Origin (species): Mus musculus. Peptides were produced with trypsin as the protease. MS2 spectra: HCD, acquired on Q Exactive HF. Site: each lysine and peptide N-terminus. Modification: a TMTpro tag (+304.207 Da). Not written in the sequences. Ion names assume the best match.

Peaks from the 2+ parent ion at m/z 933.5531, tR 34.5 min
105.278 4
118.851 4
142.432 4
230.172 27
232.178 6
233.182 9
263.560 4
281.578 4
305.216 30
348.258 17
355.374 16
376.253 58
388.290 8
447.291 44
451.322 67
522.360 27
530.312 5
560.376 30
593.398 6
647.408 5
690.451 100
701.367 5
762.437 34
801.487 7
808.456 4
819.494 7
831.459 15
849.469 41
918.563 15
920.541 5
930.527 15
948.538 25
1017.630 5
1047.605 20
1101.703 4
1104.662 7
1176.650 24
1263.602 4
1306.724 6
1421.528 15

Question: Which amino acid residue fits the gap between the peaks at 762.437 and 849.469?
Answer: Spacing 87.032 -> serine (S), residue mass 87.032.

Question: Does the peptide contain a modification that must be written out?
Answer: Modifications to report: none.

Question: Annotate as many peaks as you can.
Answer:
- 305.216: whole tag
- 348.258: a1
- 376.253: b1
- 447.291: b2
- 451.322: y1
- 522.360: y2
- 560.376: b3
- 593.398: y3
- 647.408: b4
- 690.451: y4
- 762.437: b5
- 801.487: y5-H2O
- 819.494: y5
- 831.459: b6-H2O
- 849.469: b6
- 918.563: y6
- 920.541: a7
- 930.527: b7-H2O
- 948.538: b7
- 1017.630: y7
- 1047.605: b8
- 1104.662: y8
- 1176.650: b9
- 1306.724: y10

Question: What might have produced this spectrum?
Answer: AAISDSVVEPAAK
ID confidence: 0.99

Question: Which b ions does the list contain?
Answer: b1, b2, b3, b4, b5, b6, b7, b8 and b9.